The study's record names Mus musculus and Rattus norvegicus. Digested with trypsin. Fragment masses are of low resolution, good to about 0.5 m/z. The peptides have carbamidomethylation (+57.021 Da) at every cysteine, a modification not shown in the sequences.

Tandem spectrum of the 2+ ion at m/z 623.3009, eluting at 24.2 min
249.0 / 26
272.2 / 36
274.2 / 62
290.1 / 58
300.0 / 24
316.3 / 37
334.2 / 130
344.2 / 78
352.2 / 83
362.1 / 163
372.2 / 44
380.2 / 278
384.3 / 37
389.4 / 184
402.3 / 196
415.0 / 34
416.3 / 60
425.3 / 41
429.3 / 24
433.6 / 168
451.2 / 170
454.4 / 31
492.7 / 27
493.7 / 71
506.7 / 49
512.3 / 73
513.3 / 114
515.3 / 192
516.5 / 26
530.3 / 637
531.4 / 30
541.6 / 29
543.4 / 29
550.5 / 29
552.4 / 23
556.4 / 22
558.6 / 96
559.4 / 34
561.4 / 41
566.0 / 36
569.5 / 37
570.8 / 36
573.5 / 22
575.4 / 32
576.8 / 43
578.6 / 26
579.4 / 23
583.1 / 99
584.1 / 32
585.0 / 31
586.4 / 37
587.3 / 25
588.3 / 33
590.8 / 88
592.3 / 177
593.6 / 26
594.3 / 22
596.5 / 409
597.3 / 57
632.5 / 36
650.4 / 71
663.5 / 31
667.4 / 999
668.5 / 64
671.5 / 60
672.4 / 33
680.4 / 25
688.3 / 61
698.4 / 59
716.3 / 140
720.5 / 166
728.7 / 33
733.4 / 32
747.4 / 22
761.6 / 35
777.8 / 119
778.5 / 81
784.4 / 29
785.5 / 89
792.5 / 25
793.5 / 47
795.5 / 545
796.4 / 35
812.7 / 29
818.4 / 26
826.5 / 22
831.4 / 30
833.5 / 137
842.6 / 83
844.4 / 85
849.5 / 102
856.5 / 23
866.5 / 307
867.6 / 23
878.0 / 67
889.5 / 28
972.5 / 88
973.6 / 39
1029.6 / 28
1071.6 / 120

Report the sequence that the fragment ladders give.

The precursor is at m/z 623.3009, its charge is 2+, and its neutral mass is 1244.587 Da.

Stepping through the y ions from the C-terminus, beginning from water plus a proton (19.018):
y2 274.2: +255.2 = a gap that may be R + V (this step gives no order)
y3 402.3: +128.1 = K/Q
y4 530.3: +128.0 = K/Q
y5 667.4: +137.1 = H
y6 795.5: +128.1 = K/Q
y7 866.5: +71.0 = A
y8 1029.6: +163.1 = Y
From the last y ion to the intact peptide (MH+): 216.0 = a gap that may be D + T, or E + S (this step gives no order)

The b series is read from the N-terminus and starts from a proton (1.007):
b? 380.2: +379.2 = an unresolved gap
b? 451.2: +71.0 = A
b? 716.3: +265.1 = a gap that may be H + K/Q (this step gives no order)
b? 844.4: +128.1 = K/Q
b? 972.5: +128.1 = K/Q
b? 1071.6: +99.1 = V
From the end of the b ladder to the whole peptide (MH+, less water): 156.0 = R

The steps fix {216.0}YA(K/Q)H(K/Q)(K/Q)VR, where a mass stands for residues that they leave open.

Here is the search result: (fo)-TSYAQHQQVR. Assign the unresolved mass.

- (fo)-TS: calculated 216.075, observed 216.0
Calculated mass 1244.590 Da; observed 1244.587 Da.

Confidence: probable
Fragment assignments: 274.2: y2; 402.3: y3; 530.3: y4; 667.4: y5; 334.2: y5^2+; 795.5: y6; 866.5: y7; 1029.6: y8; 515.3: y8^2+; 380.2: b3; 451.2: b4; 716.3: b6; 844.4: b7; 972.5: b8; 1071.6: b9; 512.3: y4-18; 513.3: y4-17; 650.4: y5-17; 778.5: y6-17; 849.5: y7-17; 362.1: b3-18; 698.4: b6-18; 826.5: b7-18; 352.2: a3; 531.4: y4 13C; 668.5: y5 13C; 796.4: y6 13C; 867.6: y7 13C; 973.6: b8 13C